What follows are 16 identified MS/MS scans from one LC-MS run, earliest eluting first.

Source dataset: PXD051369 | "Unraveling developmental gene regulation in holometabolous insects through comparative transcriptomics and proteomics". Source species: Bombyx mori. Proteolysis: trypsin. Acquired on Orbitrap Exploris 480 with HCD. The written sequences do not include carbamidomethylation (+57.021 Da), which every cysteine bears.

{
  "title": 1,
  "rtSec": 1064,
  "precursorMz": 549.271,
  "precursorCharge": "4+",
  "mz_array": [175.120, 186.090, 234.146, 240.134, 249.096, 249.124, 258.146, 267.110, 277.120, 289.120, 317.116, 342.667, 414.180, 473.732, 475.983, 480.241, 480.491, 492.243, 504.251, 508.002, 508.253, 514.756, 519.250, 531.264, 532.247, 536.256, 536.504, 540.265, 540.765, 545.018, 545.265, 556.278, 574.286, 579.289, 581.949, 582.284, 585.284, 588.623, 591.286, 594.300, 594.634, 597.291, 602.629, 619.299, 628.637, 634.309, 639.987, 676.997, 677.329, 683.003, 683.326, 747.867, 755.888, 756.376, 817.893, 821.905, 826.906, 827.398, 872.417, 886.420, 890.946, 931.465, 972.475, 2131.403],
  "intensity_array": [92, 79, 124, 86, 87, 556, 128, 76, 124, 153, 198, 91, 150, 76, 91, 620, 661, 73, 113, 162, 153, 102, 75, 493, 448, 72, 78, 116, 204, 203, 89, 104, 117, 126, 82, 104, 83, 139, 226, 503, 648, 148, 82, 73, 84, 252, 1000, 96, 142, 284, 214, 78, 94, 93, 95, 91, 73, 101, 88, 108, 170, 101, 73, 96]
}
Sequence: FEHNRPQQGQGGQRPSNEK
ID confidence: near certain, 99%
Not ruled out: -
Monoisotopic mass: 2193.0424 Da | Explained intensity: 55% | Order not fixed by the main ion series: P6-Q8, G9-Q10, G11-R14, P15-E18
Labelled peaks:
639.987 y17 3+
480.491 y17 4+ isotope
594.634 y16 3+ isotope
480.241 y17 4+
249.124 a2
594.300 y16 3+
683.003 y18 3+
634.309 y12-H2O 2+
683.326 b18 3+
545.018 precursor-NH3 4+
890.946 y16 2+
414.180 b3
258.146 y2-H2O
579.289 y11 2+
277.120 b2
574.286 y5
504.251 y14 3+
556.278 y15 3+
342.667 b5 2+
545.265 precursor-NH3 4+ isotope
519.250 b8 2+
972.475 y9

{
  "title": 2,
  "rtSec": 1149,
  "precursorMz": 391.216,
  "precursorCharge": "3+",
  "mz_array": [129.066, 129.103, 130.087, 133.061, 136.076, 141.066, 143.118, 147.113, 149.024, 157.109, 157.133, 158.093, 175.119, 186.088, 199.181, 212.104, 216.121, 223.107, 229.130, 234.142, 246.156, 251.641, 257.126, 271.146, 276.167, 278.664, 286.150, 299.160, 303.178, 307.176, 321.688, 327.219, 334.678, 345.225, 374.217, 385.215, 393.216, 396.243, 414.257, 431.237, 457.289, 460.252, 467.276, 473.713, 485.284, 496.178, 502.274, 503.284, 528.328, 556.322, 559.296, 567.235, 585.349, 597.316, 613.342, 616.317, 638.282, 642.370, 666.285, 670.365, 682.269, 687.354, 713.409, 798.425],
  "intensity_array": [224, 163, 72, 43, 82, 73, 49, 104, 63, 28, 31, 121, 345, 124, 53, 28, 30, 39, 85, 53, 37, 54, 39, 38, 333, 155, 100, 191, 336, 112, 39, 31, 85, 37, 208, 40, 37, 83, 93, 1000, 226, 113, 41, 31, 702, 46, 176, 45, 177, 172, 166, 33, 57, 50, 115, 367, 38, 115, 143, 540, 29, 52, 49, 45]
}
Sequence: RAVSAAGGAGAGAR
ID confidence: near certain, 99%
Not ruled out: -
Monoisotopic mass: 1170.6218 Da | Explained intensity: 72% | Organism: Bombyx mori | Order not fixed by the main ion series: R1-A5
Labelled peaks:
431.237 y5
485.284 b5
670.365 b8
616.317 y8
175.119 y1
303.178 y3
457.289 a5
129.066 AG internal
374.217 y4
528.328 a6
502.274 y6
556.322 b6
559.296 y7
278.664 b6 2+
186.088 AGG internal
158.093 y1-NH3
613.342 b7
642.370 a8
307.176 b7 2+
286.150 y3-NH3
229.130 y2-NH3
585.349 a7
251.641 y6 2+
234.142 b5-H2O 2+
687.354 y9
798.425 b10
467.276 b5-H2O
385.215 precursor-H2O 3+
257.126 AAGG internal
246.156 y2
216.121 y5 2+
157.109 y1-H2O

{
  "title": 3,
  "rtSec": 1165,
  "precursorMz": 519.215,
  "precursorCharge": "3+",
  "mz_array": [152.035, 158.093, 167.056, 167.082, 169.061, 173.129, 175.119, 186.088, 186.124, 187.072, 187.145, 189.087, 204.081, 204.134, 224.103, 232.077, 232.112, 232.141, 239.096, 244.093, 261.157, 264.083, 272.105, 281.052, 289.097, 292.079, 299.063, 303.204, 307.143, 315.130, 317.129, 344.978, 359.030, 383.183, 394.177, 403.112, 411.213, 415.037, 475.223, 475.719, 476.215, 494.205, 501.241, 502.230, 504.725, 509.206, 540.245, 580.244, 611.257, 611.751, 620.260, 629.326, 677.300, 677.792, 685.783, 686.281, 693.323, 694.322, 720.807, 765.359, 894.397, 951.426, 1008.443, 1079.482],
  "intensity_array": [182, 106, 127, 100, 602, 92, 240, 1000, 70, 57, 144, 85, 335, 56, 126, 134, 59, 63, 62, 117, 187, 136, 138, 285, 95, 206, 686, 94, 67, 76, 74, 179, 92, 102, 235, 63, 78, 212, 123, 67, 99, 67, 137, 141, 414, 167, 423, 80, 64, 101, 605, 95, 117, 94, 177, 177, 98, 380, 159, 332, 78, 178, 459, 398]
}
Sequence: GQMCAGGEAGKDSCK
ID confidence: near certain, 99%
Not ruled out: -
Monoisotopic mass: 1554.6225 Da | Explained intensity: 63% | Order not fixed by the main ion series: G1-Q2, G10-K11, C14-K15
Labelled peaks:
186.088 b2
620.260 y12 2+
169.061 b2-NH3
1008.443 y10
540.245 y11 2+
504.725 y10 2+
1079.482 y11
694.322 y6
204.081 CA-CO internal
765.359 y7
394.177 y3
292.079 MC internal
951.426 y9
686.281 y13 2+ isotope
685.783 y13 2+
509.206 y4
264.083 MC-CO internal
232.077 CA internal
677.300 y6-NH3
244.093 GGE internal
158.093 a2
383.183 y7 2+
611.751 y12-NH3 2+
476.215 y9 2+
289.097 CAG internal
894.397 y8
315.130 AGGE internal
317.129 b3
186.124 GK internal
307.143 y2
611.257 y12-H2O 2+
187.072 GE internal

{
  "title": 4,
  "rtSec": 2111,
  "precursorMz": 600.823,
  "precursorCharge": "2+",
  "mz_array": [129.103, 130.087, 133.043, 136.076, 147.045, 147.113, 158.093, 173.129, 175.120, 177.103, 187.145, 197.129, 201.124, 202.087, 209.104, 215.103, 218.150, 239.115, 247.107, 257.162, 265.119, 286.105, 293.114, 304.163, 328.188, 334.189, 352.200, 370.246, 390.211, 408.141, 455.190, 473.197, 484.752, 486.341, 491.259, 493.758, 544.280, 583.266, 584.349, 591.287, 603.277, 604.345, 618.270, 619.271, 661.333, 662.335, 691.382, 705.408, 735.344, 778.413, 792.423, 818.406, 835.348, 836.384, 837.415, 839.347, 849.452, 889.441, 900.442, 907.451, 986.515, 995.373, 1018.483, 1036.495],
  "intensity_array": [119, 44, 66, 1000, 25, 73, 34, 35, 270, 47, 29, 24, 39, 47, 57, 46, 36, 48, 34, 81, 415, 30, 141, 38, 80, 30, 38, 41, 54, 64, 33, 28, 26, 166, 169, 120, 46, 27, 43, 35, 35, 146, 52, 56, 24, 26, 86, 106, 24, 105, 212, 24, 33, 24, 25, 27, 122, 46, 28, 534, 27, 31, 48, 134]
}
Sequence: ITHASPAGTFAK
ID confidence: near certain, 99%
Not ruled out: -
Monoisotopic mass: 1199.6299 Da | Explained intensity: 17% | Order not fixed by the main ion series: A7-F10
Labelled peaks:
849.452 y9
493.758 y10 2+
129.103 y1-H2O
778.413 y8
691.382 y7
147.113 y1
544.280 y11 2+
130.087 y1-NH3
201.124 y2-NH3
352.200 b3
304.163 b6 2+
218.150 y2
334.189 b3-H2O
187.145 a2
986.515 y10
484.752 y10-H2O 2+
197.129 b2-H2O
Likely interfering peptide: YEDSTLTTNR, 2+, precursor 600.28. Ions: y1 175.120, b2 293.114, y3 390.211, b3 408.141, y4 491.259, y5 604.345, y7 792.423, y8 907.451, y9 1036.495

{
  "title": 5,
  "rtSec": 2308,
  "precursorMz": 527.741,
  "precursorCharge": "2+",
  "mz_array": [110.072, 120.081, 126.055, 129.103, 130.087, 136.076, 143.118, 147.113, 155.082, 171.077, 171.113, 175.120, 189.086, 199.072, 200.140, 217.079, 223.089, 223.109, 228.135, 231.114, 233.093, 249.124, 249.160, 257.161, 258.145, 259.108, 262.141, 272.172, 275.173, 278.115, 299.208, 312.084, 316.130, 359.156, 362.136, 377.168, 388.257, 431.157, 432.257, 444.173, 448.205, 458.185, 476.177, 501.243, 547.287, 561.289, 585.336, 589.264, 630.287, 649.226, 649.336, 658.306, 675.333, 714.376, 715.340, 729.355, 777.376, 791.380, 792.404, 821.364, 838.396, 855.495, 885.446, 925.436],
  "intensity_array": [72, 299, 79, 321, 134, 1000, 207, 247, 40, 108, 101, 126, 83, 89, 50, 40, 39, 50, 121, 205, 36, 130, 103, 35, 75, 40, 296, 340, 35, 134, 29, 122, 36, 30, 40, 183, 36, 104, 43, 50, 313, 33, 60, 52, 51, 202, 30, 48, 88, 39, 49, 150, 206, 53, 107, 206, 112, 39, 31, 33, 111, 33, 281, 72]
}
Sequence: ESYNLADDK
ID confidence: near certain, 99%
Not ruled out: -
Monoisotopic mass: 1053.4615 Da | Explained intensity: 49% | Order not fixed by the main ion series: none
Labelled peaks:
136.076 Imm-Y
129.103 y1-H2O
448.205 y4
262.141 y2
147.113 y1
675.333 y6
561.289 y5
377.168 y3
658.306 y6-NH3
130.087 y1-NH3
278.115 YN internal
838.396 y7
199.072 b2-H2O
189.086 a2
925.436 y8
476.177 b4-H2O
589.264 b5-H2O
362.136 b3-H2O
821.364 y7-NH3
359.156 y3-H2O
Likely interfering peptide: AVGVVENPDR, 2+, precursor 528.28. Ions: b2 171.113, y1 175.120, b3 228.135, y4 501.243, y5 630.287, y6 729.355, y8 885.446

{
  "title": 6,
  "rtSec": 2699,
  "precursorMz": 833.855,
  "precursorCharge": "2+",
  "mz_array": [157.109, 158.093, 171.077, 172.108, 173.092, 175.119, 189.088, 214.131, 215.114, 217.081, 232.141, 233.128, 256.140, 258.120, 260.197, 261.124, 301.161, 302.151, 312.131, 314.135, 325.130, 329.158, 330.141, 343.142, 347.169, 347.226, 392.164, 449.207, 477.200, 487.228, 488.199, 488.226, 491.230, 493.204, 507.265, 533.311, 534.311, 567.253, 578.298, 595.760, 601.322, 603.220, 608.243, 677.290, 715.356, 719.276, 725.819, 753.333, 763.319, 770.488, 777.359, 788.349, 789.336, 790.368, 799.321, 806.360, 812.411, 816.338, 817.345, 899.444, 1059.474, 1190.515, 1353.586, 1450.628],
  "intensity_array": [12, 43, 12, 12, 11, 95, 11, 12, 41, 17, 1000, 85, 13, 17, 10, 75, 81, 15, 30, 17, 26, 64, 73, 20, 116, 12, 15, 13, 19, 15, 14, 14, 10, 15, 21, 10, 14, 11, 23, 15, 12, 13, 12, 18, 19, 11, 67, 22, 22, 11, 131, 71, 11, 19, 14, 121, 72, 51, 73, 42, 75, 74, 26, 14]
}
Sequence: TDPYMCSPHASCIK
ID confidence: near certain, 99%
Not ruled out: -
Monoisotopic mass: 1665.6949 Da | Explained intensity: 18% | Organism: Bombyx mori | Order not fixed by the main ion series: T1-D2, S11-C12, I13-K14
Labelled peaks:
1059.474 y9
1190.515 y10
812.411 y7
725.819 y12 2+
899.444 y8
1353.586 y11
578.298 y5
507.265 y4
715.356 y6
477.200 b4
677.290 y11 2+
314.135 b3
217.081 b2
595.760 y10 2+
1450.628 y12
449.207 a4
608.243 b5
189.088 a2
260.197 y2

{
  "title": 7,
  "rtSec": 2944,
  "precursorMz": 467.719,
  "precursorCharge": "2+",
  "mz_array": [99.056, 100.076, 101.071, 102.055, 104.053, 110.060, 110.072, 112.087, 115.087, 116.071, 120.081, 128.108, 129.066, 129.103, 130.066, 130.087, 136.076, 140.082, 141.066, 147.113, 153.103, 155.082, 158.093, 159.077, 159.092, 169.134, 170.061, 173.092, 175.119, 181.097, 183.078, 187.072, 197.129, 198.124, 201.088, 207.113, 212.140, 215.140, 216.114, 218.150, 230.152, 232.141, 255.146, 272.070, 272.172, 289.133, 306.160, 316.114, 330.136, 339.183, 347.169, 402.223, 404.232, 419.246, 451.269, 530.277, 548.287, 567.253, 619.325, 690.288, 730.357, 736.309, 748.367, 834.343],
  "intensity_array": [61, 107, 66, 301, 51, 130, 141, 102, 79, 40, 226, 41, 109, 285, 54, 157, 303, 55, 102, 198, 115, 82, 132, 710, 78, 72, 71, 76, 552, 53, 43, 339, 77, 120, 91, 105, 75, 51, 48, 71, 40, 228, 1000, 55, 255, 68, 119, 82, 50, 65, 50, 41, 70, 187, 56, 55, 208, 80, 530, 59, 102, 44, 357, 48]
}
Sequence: DAEAELMR
ID confidence: near certain, 99%
Not ruled out: -
Monoisotopic mass: 933.4226 Da | Explained intensity: 41% | Organism: Bombyx mori | Order not fixed by the main ion series: D1-A2
Labelled peaks:
159.077 a2
175.119 y1
619.325 y5
748.367 y6
187.072 b2
102.055 Imm-E
548.287 y4
419.246 y3
158.093 y1-NH3
306.160 y2
112.087 Imm-R-NH3
730.357 y6-H2O
316.114 b3
289.133 y2-NH3
530.277 y4-H2O
104.053 Imm-M

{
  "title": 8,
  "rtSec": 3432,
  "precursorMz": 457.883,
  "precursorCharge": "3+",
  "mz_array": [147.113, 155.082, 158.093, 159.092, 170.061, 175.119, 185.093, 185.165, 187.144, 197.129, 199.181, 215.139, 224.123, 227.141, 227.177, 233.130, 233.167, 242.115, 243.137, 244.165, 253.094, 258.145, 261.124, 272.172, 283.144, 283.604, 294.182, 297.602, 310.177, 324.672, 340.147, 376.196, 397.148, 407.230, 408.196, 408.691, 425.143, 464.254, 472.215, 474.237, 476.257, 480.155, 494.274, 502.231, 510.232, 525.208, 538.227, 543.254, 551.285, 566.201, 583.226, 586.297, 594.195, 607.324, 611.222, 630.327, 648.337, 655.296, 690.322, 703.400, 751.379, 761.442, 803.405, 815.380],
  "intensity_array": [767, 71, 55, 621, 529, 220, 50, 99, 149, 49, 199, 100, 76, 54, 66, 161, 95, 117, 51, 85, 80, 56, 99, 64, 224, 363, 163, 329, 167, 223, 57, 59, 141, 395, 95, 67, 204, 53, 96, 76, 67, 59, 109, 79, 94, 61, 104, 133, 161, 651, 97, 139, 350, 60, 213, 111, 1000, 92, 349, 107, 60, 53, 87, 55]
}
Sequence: WGDDHIPGSPYK
ID confidence: near certain, 99%
Not ruled out: -
Monoisotopic mass: 1370.6255 Da | Explained intensity: 39% | Order not fixed by the main ion series: W1-H5, G8-S9
Labelled peaks:
648.337 y6
147.113 y1
159.092 Imm-W
407.230 y3
324.672 y6 2+
611.222 b5
425.143 GDDH internal
310.177 y2
551.285 y5
242.115 PGS internal
630.327 y6-H2O
583.226 a5
502.231 PGSPY internal
476.257 y4-H2O

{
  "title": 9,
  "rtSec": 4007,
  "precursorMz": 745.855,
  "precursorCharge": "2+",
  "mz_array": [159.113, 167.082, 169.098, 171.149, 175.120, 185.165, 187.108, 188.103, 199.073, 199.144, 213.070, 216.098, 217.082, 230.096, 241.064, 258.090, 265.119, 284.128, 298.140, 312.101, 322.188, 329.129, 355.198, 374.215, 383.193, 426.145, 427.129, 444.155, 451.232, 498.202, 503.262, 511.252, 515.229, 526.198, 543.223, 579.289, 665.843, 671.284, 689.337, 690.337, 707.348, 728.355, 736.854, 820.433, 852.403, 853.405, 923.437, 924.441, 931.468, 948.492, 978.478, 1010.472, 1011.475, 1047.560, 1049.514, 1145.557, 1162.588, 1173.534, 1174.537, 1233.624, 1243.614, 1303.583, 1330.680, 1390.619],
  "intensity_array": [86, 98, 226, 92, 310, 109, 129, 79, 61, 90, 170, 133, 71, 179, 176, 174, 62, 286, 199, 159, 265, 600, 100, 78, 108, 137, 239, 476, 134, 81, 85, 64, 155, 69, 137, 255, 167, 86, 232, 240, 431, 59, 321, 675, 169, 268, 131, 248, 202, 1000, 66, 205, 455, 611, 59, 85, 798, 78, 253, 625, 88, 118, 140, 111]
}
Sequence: CPADVQLQQEFR
ID confidence: near certain, 99%
Not ruled out: -
Monoisotopic mass: 1489.6984 Da | Explained intensity: 62% | Organism: Bombyx mori | Order not fixed by the main ion series: none
Labelled peaks:
948.492 y7
1162.588 y9
820.433 y6
1233.624 y10
1047.560 y8
329.129 b3
444.155 b4
707.348 y5
736.854 precursor-H2O 2+
175.120 y1
322.188 y2
579.289 y4
689.337 y5-H2O
169.098 PA internal
931.468 y7-NH3
230.096 a2
258.090 b2
665.843 y11 2+
515.229 a5
1330.680 y11
543.223 b5
426.145 b4-H2O
451.232 y3
383.193 PADV internal
671.284 b6
1145.557 y9-NH3
511.252 PADVQ internal
Likely interfering peptide: VSEYSAYWEQAR, 2+, precursor 744.84. Ions: b2 187.108, y3 374.215, y4 503.262, y6 852.403, y7 923.437, y8 1010.472, y9 1173.534

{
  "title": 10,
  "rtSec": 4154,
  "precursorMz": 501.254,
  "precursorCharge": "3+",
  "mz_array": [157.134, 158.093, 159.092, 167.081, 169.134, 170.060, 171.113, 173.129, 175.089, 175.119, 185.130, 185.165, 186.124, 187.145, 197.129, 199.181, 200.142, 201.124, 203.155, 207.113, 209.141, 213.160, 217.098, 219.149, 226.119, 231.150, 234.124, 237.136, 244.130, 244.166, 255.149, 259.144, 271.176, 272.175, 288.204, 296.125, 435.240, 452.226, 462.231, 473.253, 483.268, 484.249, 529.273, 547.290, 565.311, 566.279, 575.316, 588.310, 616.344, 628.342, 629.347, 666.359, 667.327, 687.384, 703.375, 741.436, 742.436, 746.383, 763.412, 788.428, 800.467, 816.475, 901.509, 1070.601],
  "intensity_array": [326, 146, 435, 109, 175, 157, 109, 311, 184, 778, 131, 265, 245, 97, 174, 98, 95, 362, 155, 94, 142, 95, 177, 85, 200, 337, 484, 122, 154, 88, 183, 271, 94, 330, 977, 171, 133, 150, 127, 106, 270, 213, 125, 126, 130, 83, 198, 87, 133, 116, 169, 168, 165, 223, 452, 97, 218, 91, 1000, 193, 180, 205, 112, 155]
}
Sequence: NFFSDKPTLYNR
ID confidence: near certain, 99%
Not ruled out: -
Monoisotopic mass: 1500.7361 Da | Explained intensity: 22% | Organism: Bombyx mori | Order not fixed by the main ion series: N1-F3, S4-K6, Y10-N11
Labelled peaks:
763.412 y6
175.119 y1
234.124 a2
666.359 y5
452.226 y3
158.093 y1-NH3
565.311 y4
547.290 y9 2+
746.383 y6-NH3

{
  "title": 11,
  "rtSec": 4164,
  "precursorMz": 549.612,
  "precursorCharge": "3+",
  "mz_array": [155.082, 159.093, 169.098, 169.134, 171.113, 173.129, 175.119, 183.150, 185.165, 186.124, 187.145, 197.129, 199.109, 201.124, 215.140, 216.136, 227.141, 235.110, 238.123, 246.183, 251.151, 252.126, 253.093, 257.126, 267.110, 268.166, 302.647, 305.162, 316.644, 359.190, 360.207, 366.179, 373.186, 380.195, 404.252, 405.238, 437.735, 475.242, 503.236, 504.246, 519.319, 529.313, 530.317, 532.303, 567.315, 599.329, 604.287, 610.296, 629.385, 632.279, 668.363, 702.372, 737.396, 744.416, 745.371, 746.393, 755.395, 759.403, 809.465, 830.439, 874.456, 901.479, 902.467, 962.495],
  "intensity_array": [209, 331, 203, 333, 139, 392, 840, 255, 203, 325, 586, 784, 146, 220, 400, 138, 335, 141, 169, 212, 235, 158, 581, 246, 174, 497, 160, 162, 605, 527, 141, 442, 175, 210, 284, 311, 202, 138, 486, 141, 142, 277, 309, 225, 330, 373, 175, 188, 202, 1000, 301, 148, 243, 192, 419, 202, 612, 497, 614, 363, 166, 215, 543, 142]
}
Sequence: DHIHEIFSTYGTVK
ID confidence: near certain, 99%
Not ruled out: -
Monoisotopic mass: 1645.8100 Da | Explained intensity: 33% | Organism: Bombyx mori | Order not fixed by the main ion series: D1-H2, G11-T12, V13-K14
Labelled peaks:
632.279 b5
755.395 y7
316.644 b5 2+
253.093 b2
902.467 y8
503.236 b4
366.179 b3
745.371 b6
567.315 y5
668.363 y6
404.252 y4
246.183 y2
380.195 IHE internal
604.287 a5
373.186 b6 2+
252.126 b4 2+
475.242 a4

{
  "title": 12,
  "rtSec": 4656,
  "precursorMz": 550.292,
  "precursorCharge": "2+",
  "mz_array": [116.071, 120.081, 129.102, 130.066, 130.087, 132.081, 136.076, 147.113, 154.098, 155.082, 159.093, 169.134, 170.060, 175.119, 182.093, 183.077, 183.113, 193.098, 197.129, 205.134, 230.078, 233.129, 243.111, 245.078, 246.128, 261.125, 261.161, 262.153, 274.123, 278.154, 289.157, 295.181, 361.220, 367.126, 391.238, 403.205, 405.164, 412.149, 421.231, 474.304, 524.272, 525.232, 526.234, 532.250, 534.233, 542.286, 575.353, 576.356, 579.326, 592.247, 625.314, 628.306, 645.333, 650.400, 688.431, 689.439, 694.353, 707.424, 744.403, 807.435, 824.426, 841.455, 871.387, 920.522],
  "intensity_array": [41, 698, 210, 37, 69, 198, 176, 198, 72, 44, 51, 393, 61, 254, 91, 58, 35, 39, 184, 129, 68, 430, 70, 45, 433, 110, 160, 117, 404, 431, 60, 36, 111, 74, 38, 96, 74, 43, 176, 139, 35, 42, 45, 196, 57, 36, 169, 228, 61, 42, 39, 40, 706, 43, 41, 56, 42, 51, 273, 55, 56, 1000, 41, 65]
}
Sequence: [-17.0265]-QADNLTLVSR
ID confidence: very likely, 90%
Not ruled out: -
Monoisotopic mass: 1098.5669 Da | Explained intensity: 11% | Organism: Bombyx mori | Order not fixed by the main ion series: Q1-A2, D3-N4
Labelled peaks:
175.119 y1
575.353 y5
474.304 y4
262.153 y2
361.220 y3
183.077 b2
155.082 a2
412.149 b4
525.232 b5
688.431 y6

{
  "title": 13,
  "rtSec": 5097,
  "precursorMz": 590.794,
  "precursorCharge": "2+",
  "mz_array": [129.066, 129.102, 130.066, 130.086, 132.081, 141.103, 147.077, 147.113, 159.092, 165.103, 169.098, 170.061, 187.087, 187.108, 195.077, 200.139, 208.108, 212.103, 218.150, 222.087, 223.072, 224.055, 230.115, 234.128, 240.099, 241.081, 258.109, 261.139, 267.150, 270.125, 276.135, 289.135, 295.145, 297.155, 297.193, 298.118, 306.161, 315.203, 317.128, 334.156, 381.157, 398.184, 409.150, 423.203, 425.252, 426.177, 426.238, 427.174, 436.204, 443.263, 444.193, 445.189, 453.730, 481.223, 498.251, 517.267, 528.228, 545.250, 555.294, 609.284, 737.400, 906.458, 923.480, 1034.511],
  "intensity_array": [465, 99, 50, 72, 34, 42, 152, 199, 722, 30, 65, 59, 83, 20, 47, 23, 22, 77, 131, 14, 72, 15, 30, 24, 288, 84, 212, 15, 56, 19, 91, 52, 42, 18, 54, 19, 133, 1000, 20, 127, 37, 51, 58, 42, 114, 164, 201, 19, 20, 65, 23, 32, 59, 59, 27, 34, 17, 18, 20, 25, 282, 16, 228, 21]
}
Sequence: EQWFFQPAK
ID confidence: near certain, 99%
Not ruled out: -
Monoisotopic mass: 1179.5713 Da | Explained intensity: 75% | Order not fixed by the main ion series: E1-Q2
Labelled peaks:
315.203 y3
159.092 Imm-W
240.099 b2-H2O
737.400 y6
923.480 y7
258.109 b2
426.238 y4-NH3
147.113 y1
426.177 b3-H2O
306.161 WF-CO internal
218.150 y2
334.156 WF internal
425.252 y4-H2O
129.102 y1-H2O
276.135 FQ internal
241.081 b2-NH3
130.086 y1-NH3
443.263 y4
169.098 PA internal
481.223 WFF internal
453.730 y7-NH3 2+
267.150 FF-CO internal
297.193 y3-H2O
141.103 PA-CO internal
423.203 FFQ internal
295.145 FF internal
230.115 a2
609.284 QWFF internal
200.139 y2-H2O
444.193 b3
1034.511 y8-NH3
297.155 QPA internal
906.458 y7-NH3

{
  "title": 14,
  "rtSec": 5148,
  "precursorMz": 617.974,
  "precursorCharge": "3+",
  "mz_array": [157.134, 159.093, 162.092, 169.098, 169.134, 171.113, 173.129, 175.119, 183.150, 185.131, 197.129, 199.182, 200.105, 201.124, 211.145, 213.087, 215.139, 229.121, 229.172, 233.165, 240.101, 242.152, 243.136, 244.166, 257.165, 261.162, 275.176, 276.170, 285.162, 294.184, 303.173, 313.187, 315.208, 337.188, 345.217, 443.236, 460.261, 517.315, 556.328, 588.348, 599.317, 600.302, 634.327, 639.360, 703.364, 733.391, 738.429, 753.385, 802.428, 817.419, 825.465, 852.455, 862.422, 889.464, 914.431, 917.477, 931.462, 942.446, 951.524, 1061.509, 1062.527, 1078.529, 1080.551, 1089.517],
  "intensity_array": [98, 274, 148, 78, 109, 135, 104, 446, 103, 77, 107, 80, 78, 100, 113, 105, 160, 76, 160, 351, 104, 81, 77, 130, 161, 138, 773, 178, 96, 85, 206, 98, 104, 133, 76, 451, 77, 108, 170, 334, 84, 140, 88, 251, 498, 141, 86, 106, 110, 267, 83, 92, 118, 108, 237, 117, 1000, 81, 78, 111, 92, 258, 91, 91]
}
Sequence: FLQAIENM[+15.9949]SVM[+15.9949]LPNGR
ID confidence: near certain, 99%
Not ruled out: -
Monoisotopic mass: 1850.9019 Da | Explained intensity: 27% | Order not fixed by the main ion series: F1-L2, Q3-A4, I5-M8, P13-G15
Labelled peaks:
703.364 y6
443.236 y4
175.119 y1
233.165 a2
639.360 y6-CH4SO
556.328 y5
261.162 b2
802.428 y7
889.464 y8
313.187 LQA internal
738.429 y7-CH4SO
825.465 y8-CH4SO
460.261 b4

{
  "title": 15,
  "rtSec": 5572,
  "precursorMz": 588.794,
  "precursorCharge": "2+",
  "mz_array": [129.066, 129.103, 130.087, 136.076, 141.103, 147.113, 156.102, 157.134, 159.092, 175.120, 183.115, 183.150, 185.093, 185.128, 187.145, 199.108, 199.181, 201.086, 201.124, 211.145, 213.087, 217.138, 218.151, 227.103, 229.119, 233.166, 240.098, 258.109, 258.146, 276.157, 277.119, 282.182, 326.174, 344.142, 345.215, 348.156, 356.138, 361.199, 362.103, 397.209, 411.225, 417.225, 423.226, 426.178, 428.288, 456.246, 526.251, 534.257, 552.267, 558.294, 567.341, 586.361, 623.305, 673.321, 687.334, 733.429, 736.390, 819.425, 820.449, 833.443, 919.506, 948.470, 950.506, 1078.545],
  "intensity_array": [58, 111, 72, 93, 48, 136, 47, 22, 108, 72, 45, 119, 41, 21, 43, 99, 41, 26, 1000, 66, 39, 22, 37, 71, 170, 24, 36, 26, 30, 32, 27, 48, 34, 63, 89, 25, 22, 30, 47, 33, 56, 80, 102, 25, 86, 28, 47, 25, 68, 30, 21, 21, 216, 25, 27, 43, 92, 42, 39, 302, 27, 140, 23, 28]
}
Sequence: DIDPIAEFEK
ID confidence: near certain, 99%
Not ruled out: -
Monoisotopic mass: 1175.5710 Da | Explained intensity: 68% | Order not fixed by the main ion series: D1-I2
Labelled peaks:
201.124 a2
833.443 y7
623.305 y5
229.119 b2
948.470 y8
147.113 y1
183.150 PI-CO internal
129.103 y1-H2O
423.226 y3
736.390 y6
417.225 y7 2+
130.087 y1-NH3
552.267 y4
211.145 PI internal
344.142 b3
411.225 PIAE internal
282.182 PIA internal
185.093 DP-CO internal
213.087 DP internal
326.174 IDP internal
397.209 DPIA internal
276.157 y2
258.146 y2-H2O
558.294 PIAEF internal
687.334 PIAEFE internal
277.119 EF internal
201.086 AE internal
348.156 AEF internal
534.257 y4-H2O
157.134 IA-CO internal
185.128 IA internal

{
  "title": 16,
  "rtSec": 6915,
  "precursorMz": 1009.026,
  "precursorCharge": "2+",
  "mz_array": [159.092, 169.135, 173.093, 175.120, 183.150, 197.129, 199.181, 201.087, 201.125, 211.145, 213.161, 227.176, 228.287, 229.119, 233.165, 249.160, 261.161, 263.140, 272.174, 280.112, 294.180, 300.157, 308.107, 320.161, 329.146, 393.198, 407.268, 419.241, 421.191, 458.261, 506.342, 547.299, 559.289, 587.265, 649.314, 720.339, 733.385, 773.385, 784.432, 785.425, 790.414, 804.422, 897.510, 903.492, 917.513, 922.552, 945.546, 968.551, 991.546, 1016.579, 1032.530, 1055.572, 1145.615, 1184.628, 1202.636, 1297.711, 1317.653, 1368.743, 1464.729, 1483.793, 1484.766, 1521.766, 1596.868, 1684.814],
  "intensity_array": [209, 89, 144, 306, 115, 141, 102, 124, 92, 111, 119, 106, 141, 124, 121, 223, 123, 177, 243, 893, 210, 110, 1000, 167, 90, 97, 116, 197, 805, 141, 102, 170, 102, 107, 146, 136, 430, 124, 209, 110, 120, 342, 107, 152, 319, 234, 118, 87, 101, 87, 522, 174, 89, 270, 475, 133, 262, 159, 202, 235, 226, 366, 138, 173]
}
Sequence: CFLLDAIESAIYDVIFK
ID confidence: near certain, 99%
Not ruled out: -
Monoisotopic mass: 2016.0278 Da | Explained intensity: 48% | Order not fixed by the main ion series: C1-F2, Y12-D13, F16-K17
Labelled peaks:
308.107 b2
280.112 a2
421.191 b3
733.385 y13-H2O 2+
1184.628 y10
1483.793 y13
294.180 y2
784.432 y6
1055.572 y9
1368.743 y12
649.314 b5
1596.868 y14
720.339 b6
1297.711 y11
229.119 LD internal
261.161 FL internal
233.165 FL-CO internal
790.414 y14-NH3 2+
213.161 VI internal
407.268 y3
300.157 LDA internal
897.510 y7
227.176 LL internal
199.181 LL-CO internal
506.342 y4
393.198 a3
201.125 LD-CO internal
968.551 y8